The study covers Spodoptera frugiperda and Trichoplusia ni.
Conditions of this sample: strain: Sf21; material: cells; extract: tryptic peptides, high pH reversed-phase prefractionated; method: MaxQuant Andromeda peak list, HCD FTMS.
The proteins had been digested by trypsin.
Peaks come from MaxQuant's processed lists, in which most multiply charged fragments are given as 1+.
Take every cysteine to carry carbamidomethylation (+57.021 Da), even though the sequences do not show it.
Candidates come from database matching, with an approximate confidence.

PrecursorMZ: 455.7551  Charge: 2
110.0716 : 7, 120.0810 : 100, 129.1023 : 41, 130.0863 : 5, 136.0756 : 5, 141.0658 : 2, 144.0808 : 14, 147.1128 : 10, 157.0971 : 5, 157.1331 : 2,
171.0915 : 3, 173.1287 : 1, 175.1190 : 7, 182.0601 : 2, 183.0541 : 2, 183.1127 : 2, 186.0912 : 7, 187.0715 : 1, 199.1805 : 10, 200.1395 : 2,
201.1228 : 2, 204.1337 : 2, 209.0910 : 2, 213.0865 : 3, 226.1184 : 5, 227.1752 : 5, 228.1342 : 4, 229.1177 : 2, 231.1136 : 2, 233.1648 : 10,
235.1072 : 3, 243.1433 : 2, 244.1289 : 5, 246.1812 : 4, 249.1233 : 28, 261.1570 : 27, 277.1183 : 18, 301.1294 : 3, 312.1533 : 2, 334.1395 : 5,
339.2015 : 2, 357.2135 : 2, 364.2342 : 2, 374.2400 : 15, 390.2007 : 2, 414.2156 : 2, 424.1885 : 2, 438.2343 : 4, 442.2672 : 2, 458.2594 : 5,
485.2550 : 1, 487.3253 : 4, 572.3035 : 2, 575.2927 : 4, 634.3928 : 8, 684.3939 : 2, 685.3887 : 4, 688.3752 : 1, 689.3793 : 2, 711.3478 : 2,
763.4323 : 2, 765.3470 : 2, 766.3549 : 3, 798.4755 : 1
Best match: FEFILNK
Match confidence: very high, 99%
Modified residues: none
Mass error: -0.4 ppm
Share of listed intensity explained: 67%
Bonds covered: 6 of 6
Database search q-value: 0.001
Residues whose order the peaks leave open: none
Matched peaks:
- y1, 147.1128
- y2, 261.1570
- y3, 374.2400
- y4, 487.3253
- y5, 634.3928
- y6, 763.4323
- b2, 277.1183
- b3, 424.1885
- y1-H2O, 129.1023
- y1-NH3, 130.0863
- y2-H2O, 243.1433
- y2-NH3, 244.1289
- y3-NH3, 357.2135
- a2, 249.1233
- internal IL-CO, 199.1805
- internal LN-CO, 200.1395
- internal IL, 227.1752
- internal LN, 228.1342
- internal EFI, 390.2007
- imm(F), 120.0810